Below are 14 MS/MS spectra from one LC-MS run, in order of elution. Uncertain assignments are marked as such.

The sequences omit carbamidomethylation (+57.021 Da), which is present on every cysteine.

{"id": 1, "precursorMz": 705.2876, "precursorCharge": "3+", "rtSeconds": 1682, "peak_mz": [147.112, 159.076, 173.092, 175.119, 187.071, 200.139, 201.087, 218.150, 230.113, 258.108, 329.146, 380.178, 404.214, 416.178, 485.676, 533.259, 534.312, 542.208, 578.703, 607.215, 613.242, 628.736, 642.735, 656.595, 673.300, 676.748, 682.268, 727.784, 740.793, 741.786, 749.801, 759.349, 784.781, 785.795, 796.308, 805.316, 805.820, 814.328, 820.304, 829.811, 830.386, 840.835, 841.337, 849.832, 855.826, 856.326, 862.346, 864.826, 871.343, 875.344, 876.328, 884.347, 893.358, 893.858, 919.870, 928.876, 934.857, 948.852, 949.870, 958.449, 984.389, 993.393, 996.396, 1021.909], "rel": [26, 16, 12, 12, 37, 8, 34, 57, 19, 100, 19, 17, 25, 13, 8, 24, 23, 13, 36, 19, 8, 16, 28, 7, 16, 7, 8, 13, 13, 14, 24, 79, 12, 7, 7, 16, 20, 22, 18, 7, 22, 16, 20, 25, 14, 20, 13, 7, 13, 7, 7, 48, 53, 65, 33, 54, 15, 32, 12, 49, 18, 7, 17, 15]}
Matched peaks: y1 +K 147.11, y2 +A 218.15, y4 +GE 404.21, y5 +E 533.26, y7 +PE 759.35, y7 2+ 380.18, y8 +A 830.39, y10 +GA 958.45, y16 2+ 749.80, y17 2+ +E 814.33, y18 2+ +A 849.83, y19 2+ +S 893.36, y20 2+ +A 928.88, y21 2+ +E 993.39, y22 2+ +G 1021.91, b3 +AGE 258.11, b4 +A 329.15, b5 +S 416.18, y2-H2O 200.14, y16-H2O 2+ 740.79, y17-H2O 2+ 805.32, y18-H2O 2+ 840.84, y18-NH3 2+ 841.34, y19-H2O 2+ 884.35, y20-H2O 2+ 919.87, y21-H2O 2+ 984.39, a3 230.11, int(AS) 159.08, int(EA-CO) 173.09, int(GE) 187.07, int(EA) 201.09, int(PEEGE) 542.21, int(PEEGEA) 613.24, y17-H2O 2+ isotope 805.82, y19 2+ isotope 893.86
Peptide: AGEASAESTGAADGAAPEEGEAK and a calcium ion in place of two protons (+37.947 Da), position not fixed by the fragments
Probability correct: 0.90

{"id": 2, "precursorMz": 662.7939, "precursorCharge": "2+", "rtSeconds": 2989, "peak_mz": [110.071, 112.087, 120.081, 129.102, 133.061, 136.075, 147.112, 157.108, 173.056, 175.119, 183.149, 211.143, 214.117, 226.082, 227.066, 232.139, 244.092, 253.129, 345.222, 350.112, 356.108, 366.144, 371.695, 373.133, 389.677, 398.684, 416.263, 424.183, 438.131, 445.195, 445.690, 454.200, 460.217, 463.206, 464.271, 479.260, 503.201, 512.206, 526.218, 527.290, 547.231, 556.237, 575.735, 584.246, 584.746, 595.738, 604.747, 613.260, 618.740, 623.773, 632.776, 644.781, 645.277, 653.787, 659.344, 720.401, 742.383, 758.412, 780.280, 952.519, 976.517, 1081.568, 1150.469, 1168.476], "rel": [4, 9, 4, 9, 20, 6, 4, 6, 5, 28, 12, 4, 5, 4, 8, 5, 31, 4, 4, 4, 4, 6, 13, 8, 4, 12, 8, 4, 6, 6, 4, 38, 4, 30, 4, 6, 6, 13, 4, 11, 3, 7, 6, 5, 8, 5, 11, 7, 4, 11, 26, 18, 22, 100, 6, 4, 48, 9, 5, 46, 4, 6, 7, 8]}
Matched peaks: y1 +R 175.12, y2 +G 232.14, y3 +L 345.22, y4 +A 416.26, y7 +GGE 659.34, y8 +V 758.41, y11 2+ +AD[Cation:Ca]E 556.24, y12 2+ +N 613.26, b2 +VN 214.12, b4 +AD[Cation:Ca] 438.13, b8 780.28, b12 1150.47, y1-H2O 157.11, y5-H2O 527.29, y10-NH3 2+ 512.21, y11-H2O 2+ 547.23, y12-NH3 2+ 604.75, p-H2O 2+ 653.79, int(GGE-H2O) 226.08, int(GGE) 244.09, imm R-NH3 112.09
Peptide: VNADEVGGEALGR, carrying a calcium ion in place of two protons (+37.947 Da) at an undetermined site
Probability correct: 0.90

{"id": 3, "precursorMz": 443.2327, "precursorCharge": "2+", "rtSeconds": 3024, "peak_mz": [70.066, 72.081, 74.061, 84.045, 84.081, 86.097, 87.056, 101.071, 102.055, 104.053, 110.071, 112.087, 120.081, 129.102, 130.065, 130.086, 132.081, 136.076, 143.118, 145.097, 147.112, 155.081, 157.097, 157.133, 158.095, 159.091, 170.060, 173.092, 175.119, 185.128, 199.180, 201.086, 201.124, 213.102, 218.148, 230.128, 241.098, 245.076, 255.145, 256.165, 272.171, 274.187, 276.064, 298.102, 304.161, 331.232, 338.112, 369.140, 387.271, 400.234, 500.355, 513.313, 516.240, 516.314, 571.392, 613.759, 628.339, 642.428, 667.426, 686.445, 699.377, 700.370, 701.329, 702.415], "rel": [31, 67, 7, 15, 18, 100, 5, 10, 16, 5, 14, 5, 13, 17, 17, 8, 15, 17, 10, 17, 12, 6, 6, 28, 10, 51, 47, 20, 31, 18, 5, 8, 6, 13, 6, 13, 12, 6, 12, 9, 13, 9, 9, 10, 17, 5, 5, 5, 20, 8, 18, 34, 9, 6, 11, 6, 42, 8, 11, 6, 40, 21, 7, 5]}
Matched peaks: y1 +R 175.12, y2 +P 272.17, y3 +Q 400.23, y4 +L 513.31, y5 +D 628.34, y6 +A 699.38, y2-NH3 255.15, a2 230.13, imm P 70.07, imm Q-NH3 84.05, imm L/I 86.10, imm Q 101.07, imm R-NH3 112.09, imm W 159.09
Peptide: WADLQPR
Probability correct: 0.99
Mass error: +0.4 ppm

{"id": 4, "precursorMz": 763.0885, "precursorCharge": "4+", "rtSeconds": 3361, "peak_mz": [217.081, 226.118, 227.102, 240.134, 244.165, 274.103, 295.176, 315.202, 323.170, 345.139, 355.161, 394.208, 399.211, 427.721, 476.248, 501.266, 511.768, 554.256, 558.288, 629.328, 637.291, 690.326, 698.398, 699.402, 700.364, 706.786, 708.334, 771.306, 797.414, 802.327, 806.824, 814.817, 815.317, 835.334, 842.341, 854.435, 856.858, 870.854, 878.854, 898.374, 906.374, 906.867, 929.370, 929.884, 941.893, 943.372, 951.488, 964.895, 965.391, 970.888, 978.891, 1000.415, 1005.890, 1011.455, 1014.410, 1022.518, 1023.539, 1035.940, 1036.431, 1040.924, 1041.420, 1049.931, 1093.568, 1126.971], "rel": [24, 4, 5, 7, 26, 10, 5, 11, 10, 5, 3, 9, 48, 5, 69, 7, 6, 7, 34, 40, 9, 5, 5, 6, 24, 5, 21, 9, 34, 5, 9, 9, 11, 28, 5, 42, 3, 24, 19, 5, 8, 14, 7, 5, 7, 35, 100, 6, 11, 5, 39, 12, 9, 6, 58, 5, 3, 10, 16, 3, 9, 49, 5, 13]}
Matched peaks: y2 +PK 244.17, y3 +A 315.20, y5 +GE 501.27, y6 +G 558.29, y7 +A 629.33, y8 +A 700.36, y9 +P 797.41, y9 2+ 399.21, y10 +G 854.44, y10 2+ 427.72, y11 +P 951.49, y11 2+ 476.25, y12 +A 1022.52, y12 2+ 511.77, y13 +A 1093.57, b2 +SE 217.08, b3 +G 274.10, b4 +A 345.14, b8 802.33, int(QP) 226.12, int(PE) 227.10, int(APA) 240.13, int(APGP) 323.17, int(EQP) 355.16, int(PGPAA) 394.21
Peptide: SEGAAEEQPEPAPAPEQEAAAPGPAAGGEAPK + a calcium ion in place of two protons (+37.947 Da) (site open)
Probability correct: 0.40

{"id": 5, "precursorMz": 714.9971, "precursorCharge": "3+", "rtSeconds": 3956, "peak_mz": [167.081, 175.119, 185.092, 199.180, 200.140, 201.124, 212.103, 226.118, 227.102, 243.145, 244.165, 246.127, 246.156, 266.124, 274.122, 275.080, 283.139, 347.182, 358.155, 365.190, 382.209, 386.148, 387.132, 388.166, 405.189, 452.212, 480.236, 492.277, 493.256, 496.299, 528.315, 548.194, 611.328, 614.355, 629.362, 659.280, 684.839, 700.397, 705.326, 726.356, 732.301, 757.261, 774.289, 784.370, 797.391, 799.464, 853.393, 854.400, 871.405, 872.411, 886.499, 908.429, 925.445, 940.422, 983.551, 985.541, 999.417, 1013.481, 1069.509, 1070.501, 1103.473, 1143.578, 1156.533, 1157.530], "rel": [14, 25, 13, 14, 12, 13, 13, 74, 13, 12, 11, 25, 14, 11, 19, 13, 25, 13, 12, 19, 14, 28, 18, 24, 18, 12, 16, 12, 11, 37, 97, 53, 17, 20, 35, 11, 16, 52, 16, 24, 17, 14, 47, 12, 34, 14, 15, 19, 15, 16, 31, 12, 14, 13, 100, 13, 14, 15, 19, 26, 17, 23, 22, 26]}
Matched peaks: y5 528.32, y6 +T 629.36, y7 +A 700.40, y8 +V 799.46, y9 +S 886.50, y10 +P 983.55, y10 2+ 492.28, y11 +C 1143.58, b2 +CL 274.12, b3 +N 388.17, b4 +C 548.19, b6 +PE 774.29, b6-NH3 757.26, a2 246.13, int(PGQ) 283.14, int(PGQV) 382.21, int(PQC) 386.15, int(CPE) 387.13, int(PEPQ) 452.21
Peptide: CLNCPEPQCPSVATPGQVK with an M+1 precursor
Probability correct: 0.99

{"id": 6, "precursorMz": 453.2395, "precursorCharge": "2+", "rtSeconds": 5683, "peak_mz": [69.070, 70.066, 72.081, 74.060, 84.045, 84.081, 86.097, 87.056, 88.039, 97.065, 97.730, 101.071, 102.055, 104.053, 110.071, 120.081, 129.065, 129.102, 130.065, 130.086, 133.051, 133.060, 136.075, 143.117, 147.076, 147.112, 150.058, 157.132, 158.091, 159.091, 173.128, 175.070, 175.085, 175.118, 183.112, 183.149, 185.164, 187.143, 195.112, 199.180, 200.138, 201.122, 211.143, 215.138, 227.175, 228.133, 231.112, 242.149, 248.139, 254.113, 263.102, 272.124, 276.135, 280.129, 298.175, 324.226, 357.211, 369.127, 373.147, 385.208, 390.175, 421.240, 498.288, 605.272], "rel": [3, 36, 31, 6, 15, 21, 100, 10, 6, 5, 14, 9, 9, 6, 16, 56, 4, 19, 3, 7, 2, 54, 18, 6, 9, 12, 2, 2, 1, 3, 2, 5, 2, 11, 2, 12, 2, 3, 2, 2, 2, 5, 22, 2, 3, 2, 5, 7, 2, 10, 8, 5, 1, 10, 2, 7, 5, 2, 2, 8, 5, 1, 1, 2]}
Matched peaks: y1 +N 133.06, y2 +F 280.13, b2 +SS 175.07, b3 +P 272.12, b4 +L 385.21, b5 +I 498.29, y2-NH3 263.10, y3-H2O 390.18, b3-H2O 254.11, a2 147.08, a4 357.21, int(PL-CO) 183.15, int(LI-CO) 199.18, int(PL) 211.14, int(LI) 227.18, int(IQ) 242.15, int(QF-CO) 248.14, int(QF) 276.14, int(SPL) 298.18, int(PLI) 324.23, imm P 70.07, imm Q-NH3 84.05, imm L/I 86.10, imm N 87.06, imm Q 101.07, imm F 120.08
Peptide: SSPLIQFN
Probability correct: 0.98
Mass error: -1.1 ppm

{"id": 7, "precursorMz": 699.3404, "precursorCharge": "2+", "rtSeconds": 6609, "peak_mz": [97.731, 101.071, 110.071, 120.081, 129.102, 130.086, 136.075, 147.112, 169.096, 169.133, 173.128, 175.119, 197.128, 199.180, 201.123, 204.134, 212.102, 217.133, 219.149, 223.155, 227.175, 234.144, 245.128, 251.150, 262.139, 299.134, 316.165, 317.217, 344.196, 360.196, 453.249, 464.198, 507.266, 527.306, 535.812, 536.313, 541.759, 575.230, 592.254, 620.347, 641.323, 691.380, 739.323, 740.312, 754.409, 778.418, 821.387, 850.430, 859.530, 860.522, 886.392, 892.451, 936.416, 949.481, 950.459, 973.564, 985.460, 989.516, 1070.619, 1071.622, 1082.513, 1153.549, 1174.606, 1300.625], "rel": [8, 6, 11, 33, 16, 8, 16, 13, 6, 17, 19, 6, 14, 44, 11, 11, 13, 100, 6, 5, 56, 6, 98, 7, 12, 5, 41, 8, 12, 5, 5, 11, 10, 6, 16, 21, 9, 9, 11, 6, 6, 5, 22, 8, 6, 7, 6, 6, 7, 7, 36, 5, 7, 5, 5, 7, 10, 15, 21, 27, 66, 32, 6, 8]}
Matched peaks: y1 +K 147.11, y2 +D 262.14, y4 +SD 464.20, y5 +Q 592.25, y6 +F 739.32, y7 +F 886.39, y8 +V 985.46, y9 +P 1082.51, y9 2+ 541.76, y10 +A 1153.55, y11 +F 1300.63, b2 +PF 245.13, b3 +A 316.17, y1-H2O 129.10, y1-NH3 130.09, y5-NH3 575.23, a2 217.13, int(AP) 169.10, int(PV-CO) 169.13, int(PV) 197.13, int(PVF) 344.20, imm Q 101.07, imm F 120.08
Peptide: PFAPVFFQSDDK
Probability correct: 0.99
Mass error: -0.0 ppm

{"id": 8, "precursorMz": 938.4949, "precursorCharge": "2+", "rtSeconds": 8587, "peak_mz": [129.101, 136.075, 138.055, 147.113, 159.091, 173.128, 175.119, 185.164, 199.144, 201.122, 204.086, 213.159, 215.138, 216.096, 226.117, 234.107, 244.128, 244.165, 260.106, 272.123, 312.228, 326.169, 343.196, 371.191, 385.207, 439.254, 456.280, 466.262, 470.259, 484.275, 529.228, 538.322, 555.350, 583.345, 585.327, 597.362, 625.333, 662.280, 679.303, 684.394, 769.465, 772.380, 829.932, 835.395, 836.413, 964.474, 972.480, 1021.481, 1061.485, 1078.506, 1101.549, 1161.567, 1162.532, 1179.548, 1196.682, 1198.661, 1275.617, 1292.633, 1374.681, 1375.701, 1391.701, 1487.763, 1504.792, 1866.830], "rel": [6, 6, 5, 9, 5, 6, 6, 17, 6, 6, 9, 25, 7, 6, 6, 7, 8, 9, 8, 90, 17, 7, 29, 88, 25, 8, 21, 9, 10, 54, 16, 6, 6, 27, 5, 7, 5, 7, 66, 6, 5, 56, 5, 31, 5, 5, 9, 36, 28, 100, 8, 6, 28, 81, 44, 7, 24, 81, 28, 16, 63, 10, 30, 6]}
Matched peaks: y1 +R 175.12, y10 1292.63, y11 +V 1391.70, y12 +L 1504.79, b3 +EAA 272.12, b4 +V 371.19, b5 +L 484.28, b6 +V 583.35, y10-NH3 1275.62, y11-NH3 1374.68, y12-NH3 1487.76, b5-H2O 466.26, a3 244.13, a4 343.20, a5 456.28, a6 555.35, int(VLV) 312.23, int(QLLD) 470.26
Peptide: EAAVLVEDM[Oxidation]TQLLDRR with an M+1 precursor
Probability correct: 0.35

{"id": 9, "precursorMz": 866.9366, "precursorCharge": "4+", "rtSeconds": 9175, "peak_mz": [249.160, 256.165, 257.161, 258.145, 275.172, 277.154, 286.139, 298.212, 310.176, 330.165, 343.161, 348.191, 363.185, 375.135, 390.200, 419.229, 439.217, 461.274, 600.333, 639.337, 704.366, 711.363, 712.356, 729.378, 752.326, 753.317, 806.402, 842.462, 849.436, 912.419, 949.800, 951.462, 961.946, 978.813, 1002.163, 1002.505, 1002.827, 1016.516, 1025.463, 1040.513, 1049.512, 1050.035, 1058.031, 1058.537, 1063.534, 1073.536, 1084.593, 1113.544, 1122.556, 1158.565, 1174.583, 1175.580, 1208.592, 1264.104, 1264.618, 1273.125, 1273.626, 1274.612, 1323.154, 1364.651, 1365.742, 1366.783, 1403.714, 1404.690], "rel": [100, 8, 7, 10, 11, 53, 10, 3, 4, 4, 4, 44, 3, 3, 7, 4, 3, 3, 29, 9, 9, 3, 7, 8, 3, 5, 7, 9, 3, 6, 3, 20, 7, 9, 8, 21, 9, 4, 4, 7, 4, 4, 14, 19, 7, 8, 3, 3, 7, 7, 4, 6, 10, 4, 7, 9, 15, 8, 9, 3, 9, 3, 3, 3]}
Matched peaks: y2 +QK 275.17, y3 +D 390.20, y5 +PI 600.33, y6 +E 729.38, y7 +L 842.46, y9 +EL 1084.59, y12 +PAL 1365.74, y18 2+ 1058.03, y19 2+ +E 1122.56, y21 2+ +TA 1208.59, y22 2+ +E 1273.13, y27 3+ 1002.16, y29 3+ +AI 1063.53, b2 +YI 277.15, b3 +A 348.19, b4 +I 461.27, y2-H2O 257.16, y2-NH3 258.15, y6-H2O 711.36, y6-NH3 712.36, y18-NH3 2+ 1049.51, y19-H2O 2+ 1113.54, y22-H2O 2+ 1264.10, y22-NH3 2+ 1264.62, y24-NH3 2+ 1364.65, a2 249.16, int(AIA) 256.17, int(IAI) 298.21, int(TVE) 330.17, y27 3+ isotope 1002.51, y18 2+ isotope 1058.54, y22 2+ isotope 1273.63
Peptide: YIAIASTTVETAEPEKEVEPALELLEPIDQK with a calcium ion in place of two protons (+37.947 Da); the site is not settled
Probability correct: 0.40

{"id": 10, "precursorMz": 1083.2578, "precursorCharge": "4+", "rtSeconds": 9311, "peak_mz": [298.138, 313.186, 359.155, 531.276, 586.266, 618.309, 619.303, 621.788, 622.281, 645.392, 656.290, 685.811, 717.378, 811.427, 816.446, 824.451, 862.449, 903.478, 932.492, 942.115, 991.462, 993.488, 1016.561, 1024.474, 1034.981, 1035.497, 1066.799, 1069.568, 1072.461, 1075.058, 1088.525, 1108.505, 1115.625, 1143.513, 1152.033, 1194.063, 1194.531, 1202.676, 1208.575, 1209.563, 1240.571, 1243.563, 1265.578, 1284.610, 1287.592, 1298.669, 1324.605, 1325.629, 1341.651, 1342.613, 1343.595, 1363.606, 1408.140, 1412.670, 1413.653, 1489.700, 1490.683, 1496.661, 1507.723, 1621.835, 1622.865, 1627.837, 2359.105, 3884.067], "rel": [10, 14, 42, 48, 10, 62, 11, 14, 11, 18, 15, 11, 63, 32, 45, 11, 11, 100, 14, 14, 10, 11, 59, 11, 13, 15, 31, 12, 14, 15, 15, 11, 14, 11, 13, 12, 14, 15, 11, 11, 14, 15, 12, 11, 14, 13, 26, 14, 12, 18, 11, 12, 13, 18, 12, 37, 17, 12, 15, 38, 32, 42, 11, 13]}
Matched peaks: y5 531.28, y6 +S 618.31, y7 +V 717.38, y8 +V 816.45, y9 +S 903.48, y10 +L 1016.56, y11 +V 1115.63, y19 2+ 991.46, y20 2+ +S 1034.98, y21 2+ +F 1108.51, y22 2+ +S 1152.03, b3 +TQE 359.16, b6 +PAE 656.29, y22-NH3 2+ 1143.51, int(EPA) 298.14
Peptide: TQEPAEPQKDELLGFTDQSFSPEDAESLSVLSVVSPDTAK + a calcium ion in place of two protons (+37.947 Da) (site open)
Probability correct: 0.40

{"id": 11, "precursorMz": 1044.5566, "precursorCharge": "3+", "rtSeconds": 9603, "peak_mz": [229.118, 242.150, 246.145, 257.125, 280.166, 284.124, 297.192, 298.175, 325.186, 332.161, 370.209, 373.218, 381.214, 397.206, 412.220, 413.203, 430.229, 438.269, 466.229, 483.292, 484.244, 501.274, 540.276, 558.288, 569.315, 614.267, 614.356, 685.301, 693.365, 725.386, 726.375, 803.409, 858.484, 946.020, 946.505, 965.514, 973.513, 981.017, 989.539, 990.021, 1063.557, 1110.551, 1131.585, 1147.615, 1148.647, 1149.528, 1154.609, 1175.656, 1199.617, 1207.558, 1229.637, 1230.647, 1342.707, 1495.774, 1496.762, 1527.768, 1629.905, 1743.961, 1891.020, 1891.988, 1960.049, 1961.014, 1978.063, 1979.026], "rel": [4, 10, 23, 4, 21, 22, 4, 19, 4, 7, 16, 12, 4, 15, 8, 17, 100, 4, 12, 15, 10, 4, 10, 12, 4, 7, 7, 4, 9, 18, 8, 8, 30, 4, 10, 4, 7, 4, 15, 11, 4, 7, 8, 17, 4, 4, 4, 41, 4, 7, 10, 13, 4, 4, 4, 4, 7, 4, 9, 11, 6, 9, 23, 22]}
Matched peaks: y2 +LN 246.15, y4 +PS 430.23, y5 +Q 558.29, y11 1154.61, b3 +LGA 242.15, b4 +Q 370.21, b5 +L 483.29, b9 965.51, b11 +PL 1175.66, b15 1629.91, b16 +N 1743.96, b17 +F 1891.02, b17 2+ 946.02, b18 +S 1978.06, b18 2+ 989.54, y2-NH3 229.12, y4-H2O 412.22, y4-NH3 413.20, y5-H2O 540.28, b18-H2O 1960.05, b18-NH3 1961.01, b18-NH3 2+ 981.02, b25-H2O 2+ 1342.71, int(GAQ) 257.13, int(PSL-H2O) 280.17, int(PGE) 284.12, int(PSL) 298.18, int(LPN) 325.19, int(FSP) 332.16, int(PGEL) 397.21, int(PGELS) 484.24, int(PNDRPL) 693.37
Peptide: LGAQLPNDRPLPPLFNFSPGELSIQPSLN
Probability correct: 0.90
Mass error: +0.9 ppm

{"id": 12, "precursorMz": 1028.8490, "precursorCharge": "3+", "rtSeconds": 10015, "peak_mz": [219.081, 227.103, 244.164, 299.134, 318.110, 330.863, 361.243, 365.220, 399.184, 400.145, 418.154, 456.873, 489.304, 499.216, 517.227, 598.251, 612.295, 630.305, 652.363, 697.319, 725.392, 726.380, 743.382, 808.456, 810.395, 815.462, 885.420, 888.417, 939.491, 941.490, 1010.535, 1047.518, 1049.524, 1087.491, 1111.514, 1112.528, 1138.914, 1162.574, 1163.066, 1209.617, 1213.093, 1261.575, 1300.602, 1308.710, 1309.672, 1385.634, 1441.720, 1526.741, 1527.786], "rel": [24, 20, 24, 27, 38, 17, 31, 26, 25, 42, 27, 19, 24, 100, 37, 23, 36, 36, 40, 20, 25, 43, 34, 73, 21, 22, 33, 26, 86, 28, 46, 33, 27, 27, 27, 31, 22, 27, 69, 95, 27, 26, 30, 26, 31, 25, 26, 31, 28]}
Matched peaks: y3 +LTK 361.24, y5 +GA 489.30, y6 +Y 652.36, y8 +GV 808.46, y9 +M 939.49, y10 +A 1010.54, y12 +AQ 1209.62, y13 +V 1308.71, b4 418.15, b5 +V 517.23, b6 +L 630.31, b7 +L 743.38, b4-H2O 400.15, b5-H2O 499.22, b6-H2O 612.30, b7-H2O 725.39, b7-NH3 726.38, int(PSN) 299.13, int(PSDV) 399.18
Peptide: DSNTVLLPSNPSDVTSM[Oxidation]VAQAMGVYGALTK with an M+2 precursor
Probability correct: 0.85

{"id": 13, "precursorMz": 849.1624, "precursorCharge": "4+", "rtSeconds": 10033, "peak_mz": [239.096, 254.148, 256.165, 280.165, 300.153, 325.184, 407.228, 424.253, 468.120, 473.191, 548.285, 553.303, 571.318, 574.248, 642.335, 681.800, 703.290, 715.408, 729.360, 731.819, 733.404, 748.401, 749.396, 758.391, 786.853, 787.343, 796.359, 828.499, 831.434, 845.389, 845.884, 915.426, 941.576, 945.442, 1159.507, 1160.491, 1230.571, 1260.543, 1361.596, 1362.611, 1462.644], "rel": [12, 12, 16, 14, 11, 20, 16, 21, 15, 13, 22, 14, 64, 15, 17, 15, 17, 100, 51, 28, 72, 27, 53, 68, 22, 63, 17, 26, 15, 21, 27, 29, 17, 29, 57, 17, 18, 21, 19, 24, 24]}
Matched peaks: y6 642.34, y7 +S 729.36, y9 +GE 915.43, y11 +DE 1159.51, y12 +T 1260.54, y13 +T 1361.60, y14 +T 1462.64, y14 2+ 731.82, y16 2+ +VQ 845.39, y18 2+ +TV 945.44, b3 +GVV 256.17, b6 +ESV 571.32, y15-H2O 2+ 786.85, y15-NH3 2+ 787.34, b6-H2O 553.30, int(IEDD) 473.19, y16 2+ isotope 845.88, y13 isotope 1362.61
Peptide: GVVESVVTIEDDFITVVQTTTDEGESGSHSVR with an M+1 precursor
Probability correct: 0.85

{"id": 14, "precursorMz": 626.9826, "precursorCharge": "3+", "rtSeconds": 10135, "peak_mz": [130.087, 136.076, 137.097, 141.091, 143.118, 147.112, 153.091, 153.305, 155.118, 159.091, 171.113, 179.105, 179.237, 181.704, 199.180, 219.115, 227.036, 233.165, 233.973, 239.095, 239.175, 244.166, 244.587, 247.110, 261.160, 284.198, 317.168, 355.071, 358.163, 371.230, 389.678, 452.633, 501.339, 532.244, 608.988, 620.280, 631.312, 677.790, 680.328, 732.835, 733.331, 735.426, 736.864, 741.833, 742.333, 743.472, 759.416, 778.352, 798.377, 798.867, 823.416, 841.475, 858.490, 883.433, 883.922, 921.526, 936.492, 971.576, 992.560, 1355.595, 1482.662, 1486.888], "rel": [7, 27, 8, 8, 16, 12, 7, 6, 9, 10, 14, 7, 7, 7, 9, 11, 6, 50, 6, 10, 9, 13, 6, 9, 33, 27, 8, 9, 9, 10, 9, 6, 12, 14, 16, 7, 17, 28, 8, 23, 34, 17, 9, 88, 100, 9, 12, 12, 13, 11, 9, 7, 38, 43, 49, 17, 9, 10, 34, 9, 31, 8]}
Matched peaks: y1 +K 147.11, y2 +P 244.17, y11 1482.66, y11 2+ 741.83, y12 2+ +I 798.38, y14 2+ +GL 883.43, b2 +LG 171.11, b3 +L 284.20, y1-NH3 130.09, y11-H2O 2+ 732.84, y11-NH3 2+ 733.33, a2 143.12, imm Y 136.08, y11 2+ isotope 742.33
Peptide: LGLIPEEFFQFLYPK with a calcium ion in place of two protons (+37.947 Da); the site is not settled
Probability correct: 0.40

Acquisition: Source species: Mus musculus. Experimental condition: material: whole brain; genotype: microglia-specific Grb2 knockout (Cx3cr1-Cre Grb2 fl/fl); health: hydrocephalus. The peptides come from proteins digested with trypsin. Fragmentation: HCD; instrument: Q Exactive Plus.